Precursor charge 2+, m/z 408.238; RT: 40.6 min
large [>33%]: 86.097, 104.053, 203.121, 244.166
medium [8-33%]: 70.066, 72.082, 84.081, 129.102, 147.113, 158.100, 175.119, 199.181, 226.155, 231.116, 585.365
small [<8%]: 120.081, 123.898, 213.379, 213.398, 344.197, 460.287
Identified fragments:
y1 +K	147.113
y2 +P	244.166
y5 +LID	585.365
b2 +MV	231.116
b3 +L	344.197
y1-H2O	129.102
y2-H2O	226.155
a2	203.121
imm(P)	70.066
imm(V)	72.082
imm(K-NH3)	84.081
imm(L/I)	86.097
imm(M)	104.053
Shortlist:
- MVLIDPK, probability 0.98
PTMs: none
Calculated monoisotopic mass: 814.4623 Da
Explained intensity: 85%
Bonds covered: 4 of 6
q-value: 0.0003

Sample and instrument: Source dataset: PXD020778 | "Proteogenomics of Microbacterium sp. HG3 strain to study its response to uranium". Biological source: Microbacterium sp. The sample: strain: HG3. The protease used was trypsin. MS instrument: Q Exactive HF.